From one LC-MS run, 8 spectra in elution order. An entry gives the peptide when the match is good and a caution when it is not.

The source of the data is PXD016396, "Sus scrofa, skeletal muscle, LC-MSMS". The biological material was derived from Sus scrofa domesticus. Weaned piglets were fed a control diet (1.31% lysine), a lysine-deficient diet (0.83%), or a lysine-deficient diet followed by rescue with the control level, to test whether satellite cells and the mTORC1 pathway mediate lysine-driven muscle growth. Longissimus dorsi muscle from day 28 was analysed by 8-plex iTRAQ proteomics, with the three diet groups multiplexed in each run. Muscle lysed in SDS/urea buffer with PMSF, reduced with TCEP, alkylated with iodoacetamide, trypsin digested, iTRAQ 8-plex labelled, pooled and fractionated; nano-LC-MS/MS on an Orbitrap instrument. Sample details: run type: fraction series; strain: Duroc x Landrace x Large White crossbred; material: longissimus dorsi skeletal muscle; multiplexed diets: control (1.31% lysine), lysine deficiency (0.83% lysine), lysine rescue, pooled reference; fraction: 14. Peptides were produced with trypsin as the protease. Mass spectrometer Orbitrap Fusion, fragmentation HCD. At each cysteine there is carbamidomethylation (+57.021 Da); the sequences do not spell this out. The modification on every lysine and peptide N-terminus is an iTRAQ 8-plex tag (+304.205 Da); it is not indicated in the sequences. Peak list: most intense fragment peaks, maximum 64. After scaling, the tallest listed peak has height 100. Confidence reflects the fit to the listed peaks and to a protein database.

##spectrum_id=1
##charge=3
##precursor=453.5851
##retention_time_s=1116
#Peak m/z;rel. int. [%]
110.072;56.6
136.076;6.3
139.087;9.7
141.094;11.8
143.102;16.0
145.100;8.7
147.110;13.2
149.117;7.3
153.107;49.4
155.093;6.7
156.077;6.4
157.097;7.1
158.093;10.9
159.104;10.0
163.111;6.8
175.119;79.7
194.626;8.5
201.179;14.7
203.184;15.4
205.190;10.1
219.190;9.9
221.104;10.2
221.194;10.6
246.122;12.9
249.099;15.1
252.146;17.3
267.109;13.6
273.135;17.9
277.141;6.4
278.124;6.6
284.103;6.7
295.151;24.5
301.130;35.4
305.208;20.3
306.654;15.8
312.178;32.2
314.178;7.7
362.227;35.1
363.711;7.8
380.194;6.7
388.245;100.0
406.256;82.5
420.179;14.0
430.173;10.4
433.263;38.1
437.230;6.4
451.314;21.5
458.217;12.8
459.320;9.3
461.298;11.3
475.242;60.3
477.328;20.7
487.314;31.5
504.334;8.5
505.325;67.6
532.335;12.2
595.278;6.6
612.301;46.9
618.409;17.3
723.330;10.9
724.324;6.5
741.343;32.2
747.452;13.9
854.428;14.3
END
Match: TVIEHYHR, probability 99%
PTMs: only the fixed ones
Cleavages seen: 6 of 7
Stretches of unproven order: T1-V2
Peak labels: 110.072: immonium H; 136.076: immonium Y; 158.093: y(1)-NH3; 175.119: y(1); 249.099: internal-EH-H2O; 267.109: internal-EH; 273.135: internal-HY-CO; 295.151: y(2)-NH3; 301.130: internal-HY; 306.654: y(4)^2; 312.178: y(2); 380.194: internal-IEH; 430.173: internal-EHY; 458.217: y(3)-NH3; 475.242: y(3); 487.314: b(2)-H2O; 505.325: b(2); 595.278: y(4)-NH3; 612.301: y(4); 618.409: b(3); 723.330: y(5)-H2O; 724.324: y(5)-NH3; 741.343: y(5); 747.452: b(4); 854.428: y(6)

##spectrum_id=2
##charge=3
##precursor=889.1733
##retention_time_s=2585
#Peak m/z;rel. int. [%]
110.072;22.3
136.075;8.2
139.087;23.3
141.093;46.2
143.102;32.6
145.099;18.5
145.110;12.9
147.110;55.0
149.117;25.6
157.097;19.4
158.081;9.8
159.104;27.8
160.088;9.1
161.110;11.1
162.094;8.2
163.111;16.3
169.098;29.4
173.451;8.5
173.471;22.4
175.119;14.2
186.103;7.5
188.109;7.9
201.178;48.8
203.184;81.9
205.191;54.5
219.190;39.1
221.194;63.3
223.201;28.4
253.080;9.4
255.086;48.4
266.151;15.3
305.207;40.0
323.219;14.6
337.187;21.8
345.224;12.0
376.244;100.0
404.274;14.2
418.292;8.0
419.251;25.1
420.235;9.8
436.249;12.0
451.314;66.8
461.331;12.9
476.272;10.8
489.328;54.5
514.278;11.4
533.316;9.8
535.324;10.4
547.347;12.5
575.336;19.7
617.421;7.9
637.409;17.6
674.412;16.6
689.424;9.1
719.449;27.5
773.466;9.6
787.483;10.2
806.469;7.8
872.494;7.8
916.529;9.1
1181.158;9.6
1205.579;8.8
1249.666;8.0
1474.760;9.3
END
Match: NGVVLESN(+0.98)DKYTVSVK, probability 75%; else NGVVLESNDKYTVSVK at M+1, probability 15%
The extra dalton could be deamidation or an isotope peak.
Peak labels (top candidate): 136.075: immonium Y; 305.207: cleaved tag; 419.251: b(1); 451.314: y(1); 476.272: b(2); 547.347: a(3); 575.336: b(3); 637.409: y(3); 674.412: b(4); 719.449: y(4)-NH3; 787.483: b(5); 916.529: b(6)

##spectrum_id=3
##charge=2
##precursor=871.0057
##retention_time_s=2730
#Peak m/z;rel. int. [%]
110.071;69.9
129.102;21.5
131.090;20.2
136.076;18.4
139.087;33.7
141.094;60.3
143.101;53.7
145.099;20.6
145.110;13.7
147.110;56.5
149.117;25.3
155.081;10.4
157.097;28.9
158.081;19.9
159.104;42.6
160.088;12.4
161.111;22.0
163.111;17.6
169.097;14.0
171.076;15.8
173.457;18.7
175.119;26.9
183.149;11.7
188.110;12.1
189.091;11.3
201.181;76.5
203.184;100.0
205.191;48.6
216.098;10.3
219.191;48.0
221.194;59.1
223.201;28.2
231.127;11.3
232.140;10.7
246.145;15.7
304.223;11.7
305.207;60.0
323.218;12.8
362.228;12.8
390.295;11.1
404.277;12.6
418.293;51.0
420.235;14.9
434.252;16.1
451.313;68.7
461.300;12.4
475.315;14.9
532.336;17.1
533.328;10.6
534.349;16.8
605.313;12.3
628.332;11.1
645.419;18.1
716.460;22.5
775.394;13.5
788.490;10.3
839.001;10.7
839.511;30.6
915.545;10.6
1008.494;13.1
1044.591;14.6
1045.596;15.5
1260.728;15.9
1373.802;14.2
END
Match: IGGLAAQEVM(+15.99)K, probability 90%
PTMs: oxidation on M10
Cleavages seen: 8 of 10
Stretches of unproven order: A6-Q7, V9-M10
Peak labels: 390.295: a(1); 418.293: b(1); 451.313: y(1); 475.315: b(2); 532.336: b(3); 534.349: y(2)-CH4SO; 645.419: b(4); 716.460: b(5); 839.001: precursor-CH4SO^2; 915.545: b(7); 1044.591: b(8); 1045.596: b(8) M+1

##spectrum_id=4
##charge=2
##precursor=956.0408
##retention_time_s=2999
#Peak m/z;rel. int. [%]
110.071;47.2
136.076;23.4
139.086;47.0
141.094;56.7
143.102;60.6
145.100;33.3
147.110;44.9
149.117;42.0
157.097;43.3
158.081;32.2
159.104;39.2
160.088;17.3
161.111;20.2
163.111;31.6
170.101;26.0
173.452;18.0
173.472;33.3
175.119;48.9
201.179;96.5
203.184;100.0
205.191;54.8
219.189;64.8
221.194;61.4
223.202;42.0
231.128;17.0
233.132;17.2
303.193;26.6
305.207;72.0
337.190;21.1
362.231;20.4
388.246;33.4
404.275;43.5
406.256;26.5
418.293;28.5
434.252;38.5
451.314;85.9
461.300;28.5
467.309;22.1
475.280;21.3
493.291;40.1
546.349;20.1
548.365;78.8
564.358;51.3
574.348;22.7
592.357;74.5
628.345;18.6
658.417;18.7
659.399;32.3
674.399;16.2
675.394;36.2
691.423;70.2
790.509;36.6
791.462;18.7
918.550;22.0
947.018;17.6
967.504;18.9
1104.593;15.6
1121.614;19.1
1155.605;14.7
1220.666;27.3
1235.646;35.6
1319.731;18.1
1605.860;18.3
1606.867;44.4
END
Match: TSVVVQW(+15.99)DQPK, probability 75%; else none of these, probability 25%
Peak labels: 406.256: b(1); 451.314: y(1); 475.280: b(2)-H2O; 493.291: b(2); 548.365: y(2); 564.358: a(3); 574.348: b(3)-H2O; 592.357: b(3); 658.417: y(3)-H2O; 659.399: y(3)-NH3; 691.423: b(4); 790.509: b(5); 791.462: y(4); 918.550: b(6); 947.018: precursor-H2O^2; 1220.666: y(7); 1235.646: b(8); 1319.731: y(8)

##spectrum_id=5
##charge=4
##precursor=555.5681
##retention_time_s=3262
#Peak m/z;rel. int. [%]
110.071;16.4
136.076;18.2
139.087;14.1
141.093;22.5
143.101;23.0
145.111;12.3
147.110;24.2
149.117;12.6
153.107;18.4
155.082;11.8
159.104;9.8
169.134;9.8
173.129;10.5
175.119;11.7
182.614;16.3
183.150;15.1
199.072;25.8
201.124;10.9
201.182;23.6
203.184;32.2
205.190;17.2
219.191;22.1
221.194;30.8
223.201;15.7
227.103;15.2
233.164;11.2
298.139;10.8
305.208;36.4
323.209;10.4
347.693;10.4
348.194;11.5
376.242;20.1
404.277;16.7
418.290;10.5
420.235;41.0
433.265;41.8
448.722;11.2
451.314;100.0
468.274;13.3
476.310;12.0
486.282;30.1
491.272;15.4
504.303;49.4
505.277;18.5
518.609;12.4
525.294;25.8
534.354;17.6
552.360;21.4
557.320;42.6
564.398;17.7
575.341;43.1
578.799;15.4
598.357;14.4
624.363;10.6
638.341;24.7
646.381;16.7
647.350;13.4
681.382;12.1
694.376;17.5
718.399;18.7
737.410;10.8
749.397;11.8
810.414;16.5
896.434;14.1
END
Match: N(+0.98)AFVTPGPPGVPEVTK, probability 55%; else none of these, probability 45%
Peak labels: 305.208: cleaved tag; 420.235: b(1); 451.314: y(1); 491.272: b(2); 534.354: y(2)-H2O; 552.360: y(2); 557.320: y(8)-NH3^2; 638.341: b(3); 737.410: b(4)

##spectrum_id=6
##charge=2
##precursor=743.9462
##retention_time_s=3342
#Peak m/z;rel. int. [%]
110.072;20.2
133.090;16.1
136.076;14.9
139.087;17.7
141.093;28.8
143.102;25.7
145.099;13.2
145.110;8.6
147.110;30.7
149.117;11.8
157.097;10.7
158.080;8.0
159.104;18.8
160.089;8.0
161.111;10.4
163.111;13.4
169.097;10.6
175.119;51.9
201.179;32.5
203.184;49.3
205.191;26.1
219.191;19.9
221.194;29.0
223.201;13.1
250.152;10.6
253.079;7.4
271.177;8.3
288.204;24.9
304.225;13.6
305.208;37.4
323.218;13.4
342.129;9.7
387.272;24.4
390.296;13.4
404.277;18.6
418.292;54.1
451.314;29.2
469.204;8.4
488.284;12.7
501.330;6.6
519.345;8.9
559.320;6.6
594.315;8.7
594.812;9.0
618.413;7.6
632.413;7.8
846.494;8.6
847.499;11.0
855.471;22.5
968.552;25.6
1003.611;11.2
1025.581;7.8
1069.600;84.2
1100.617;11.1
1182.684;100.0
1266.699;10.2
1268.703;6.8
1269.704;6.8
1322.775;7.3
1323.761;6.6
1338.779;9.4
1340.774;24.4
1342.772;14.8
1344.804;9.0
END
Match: ITLS(-18.01)QVGDVLR, probability 55%; else ITLSQVGD(-18.01)VLR, probability 30%; else none of these, probability 15%
The site of the modification is ambiguous.
Peak labels (top candidate): 175.119: y(1); 271.177: y(2)-NH3; 288.204: y(2); 387.272: y(3); 418.292: b(1); 501.330: b(2)-H2O; 519.345: b(2); 559.320: y(5); 855.471: y(8); 968.552: y(9); 1069.600: y(10); 1100.617: b(8)

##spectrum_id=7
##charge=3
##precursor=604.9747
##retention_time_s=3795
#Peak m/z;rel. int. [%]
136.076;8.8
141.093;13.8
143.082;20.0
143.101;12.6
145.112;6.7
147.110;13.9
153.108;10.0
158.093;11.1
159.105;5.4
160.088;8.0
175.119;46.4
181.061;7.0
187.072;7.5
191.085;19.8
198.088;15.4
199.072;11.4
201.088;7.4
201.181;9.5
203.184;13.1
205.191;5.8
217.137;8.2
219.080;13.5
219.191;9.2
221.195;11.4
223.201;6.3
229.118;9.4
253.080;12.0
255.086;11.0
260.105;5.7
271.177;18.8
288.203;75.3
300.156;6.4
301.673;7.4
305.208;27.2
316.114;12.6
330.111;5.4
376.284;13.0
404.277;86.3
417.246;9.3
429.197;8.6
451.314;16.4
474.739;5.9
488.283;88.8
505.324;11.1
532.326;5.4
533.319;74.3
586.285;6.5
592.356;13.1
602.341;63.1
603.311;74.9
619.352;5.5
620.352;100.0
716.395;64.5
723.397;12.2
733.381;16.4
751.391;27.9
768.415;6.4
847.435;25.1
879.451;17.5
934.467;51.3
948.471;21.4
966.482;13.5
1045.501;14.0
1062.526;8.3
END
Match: VESMQSMLDAEIR, probability 99%
PTMs: only the fixed ones
Cleavages seen: 11 of 12
Stretches of unproven order: V1-E2
Peak labels: 158.093: y(1)-NH3; 175.119: y(1); 187.072: internal-DA; 191.085: internal-SM-CO; 201.088: internal-AE; 219.080: internal-SM; 229.118: internal-LD; 260.105: internal-MQ; 271.177: y(2)-NH3; 288.203: y(2); 300.156: internal-LDA; 316.114: internal-DAE; 376.284: a(1); 417.246: y(3); 429.197: internal-LDAE; 488.283: y(4); 533.319: b(2); 586.285: y(5)-NH3; 592.356: a(3); 602.341: b(3)-H2O; 603.311: y(5); 620.352: b(3); 716.395: y(6); 723.397: a(4); 733.381: b(4)-H2O; 751.391: b(4); 847.435: y(7); 879.451: b(5); 934.467: y(8); 948.471: b(6)-H2O; 966.482: b(6); 1045.501: y(9)-NH3; 1062.526: y(9)

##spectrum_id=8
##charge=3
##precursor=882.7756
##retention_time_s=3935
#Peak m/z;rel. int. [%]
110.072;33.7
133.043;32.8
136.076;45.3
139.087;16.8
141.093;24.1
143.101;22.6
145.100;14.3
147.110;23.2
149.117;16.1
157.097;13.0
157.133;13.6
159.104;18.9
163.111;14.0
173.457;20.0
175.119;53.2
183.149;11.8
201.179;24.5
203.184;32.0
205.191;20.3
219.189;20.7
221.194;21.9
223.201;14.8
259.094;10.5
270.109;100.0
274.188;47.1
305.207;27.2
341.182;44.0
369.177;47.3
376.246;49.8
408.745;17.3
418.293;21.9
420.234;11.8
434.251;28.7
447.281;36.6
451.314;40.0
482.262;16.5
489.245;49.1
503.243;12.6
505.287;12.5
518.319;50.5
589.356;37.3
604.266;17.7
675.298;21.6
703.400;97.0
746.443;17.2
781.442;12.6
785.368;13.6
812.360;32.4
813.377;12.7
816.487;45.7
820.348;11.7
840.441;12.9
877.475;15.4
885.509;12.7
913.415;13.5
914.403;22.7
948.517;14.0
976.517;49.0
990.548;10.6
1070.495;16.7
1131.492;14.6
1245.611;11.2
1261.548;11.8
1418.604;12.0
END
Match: ALQEMLANTVEAGVESSQGGGHR at M+1, probability 75%; else ALQEMLAN(+0.98)TVEAGVESSQGGGHR, probability 10%; else none of these, probability 15%
The extra dalton could be deamidation or an isotope peak.
Peak labels (top candidate): 110.072: immonium H; 175.119: y(1); 376.246: b(1); 746.443: b(4); 785.368: y(8); 877.475: b(5); 914.403: y(9); 990.548: b(6); 1070.495: y(11)